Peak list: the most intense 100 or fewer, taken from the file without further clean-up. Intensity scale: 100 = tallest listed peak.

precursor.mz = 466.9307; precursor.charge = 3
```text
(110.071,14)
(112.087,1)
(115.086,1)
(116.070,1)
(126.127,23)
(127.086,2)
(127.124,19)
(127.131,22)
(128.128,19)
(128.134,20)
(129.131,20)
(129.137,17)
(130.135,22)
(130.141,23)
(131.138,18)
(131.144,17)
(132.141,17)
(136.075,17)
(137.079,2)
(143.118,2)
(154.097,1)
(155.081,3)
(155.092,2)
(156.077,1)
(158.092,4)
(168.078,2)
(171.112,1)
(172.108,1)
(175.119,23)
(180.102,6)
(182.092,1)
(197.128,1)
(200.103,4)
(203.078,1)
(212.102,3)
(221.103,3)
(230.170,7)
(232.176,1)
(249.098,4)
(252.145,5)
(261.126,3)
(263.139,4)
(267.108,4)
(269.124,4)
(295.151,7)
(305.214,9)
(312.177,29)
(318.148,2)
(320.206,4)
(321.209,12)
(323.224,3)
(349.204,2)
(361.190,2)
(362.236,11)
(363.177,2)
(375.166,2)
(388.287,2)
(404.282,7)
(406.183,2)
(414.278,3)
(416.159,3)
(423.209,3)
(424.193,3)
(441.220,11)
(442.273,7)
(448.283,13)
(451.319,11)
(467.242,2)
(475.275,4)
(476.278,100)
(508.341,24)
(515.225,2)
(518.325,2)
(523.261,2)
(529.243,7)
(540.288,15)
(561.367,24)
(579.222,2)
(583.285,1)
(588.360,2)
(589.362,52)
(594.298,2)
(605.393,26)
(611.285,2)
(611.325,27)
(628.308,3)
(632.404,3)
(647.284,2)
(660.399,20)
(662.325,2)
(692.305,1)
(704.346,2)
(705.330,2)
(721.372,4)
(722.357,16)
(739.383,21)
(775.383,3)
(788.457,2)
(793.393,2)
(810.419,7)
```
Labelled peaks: 476.278 [b(2)], 589.362 [b(3)], 312.177 [y(2)], 611.325 [y(5)], 561.367 [a(3)], 126.127 [reporter], 130.141 [reporter], 175.119 [y(1)], 127.131 [reporter], 130.135 [reporter], 739.383 [y(6)], 129.131 [reporter], 128.134 [reporter], 660.399 [b(4)], 128.128 [reporter], 127.124 [reporter], 131.138 [reporter], 132.141 [reporter], 131.144 [reporter], 129.137 [reporter], 722.357 [y(6)-NH3], 540.288 [y(4)], 110.071 [immonium H], 448.283 [a(2)], 441.220 [y(3)], 362.236 [b(1)], 305.214 [cleaved tag], 295.151 [y(2)-NH3], 810.419 [y(7)], 249.098 [int(EH-H2O)], 721.372 [y(6)-H2O], 267.108 [int(EH)], 158.092 [y(1)-NH3], 200.103 [int(AQ)], 424.193 [y(3)-NH3], 632.404 [a(4)], 423.209 [y(3)-H2O], 361.190 [y(6)-H2O++], 788.457 [b(5)], 594.298 [y(5)-NH3], 143.118 [int(AV-CO)], 793.393 [y(7)-NH3], 523.261 [y(4)-NH3], 171.112 [int(AV)], 172.108 [int(AQ-CO)], 112.087 [immonium R-NH3]
Sequences that fit: {"(tmtpro)-GNLAQAVEHR": 0.99}
Elemental formula: C53[13C]7H100N18[15N]2O18
Mass error: +0.2 ppm
Intensity explained: 75%
Backbone bonds with an ion: 9 of 9
Organism: Mus musculus

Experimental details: The sample under study is from Mus musculus. The peptides result from digestion with trypsin. MS/MS acquired on Orbitrap Fusion Lumos.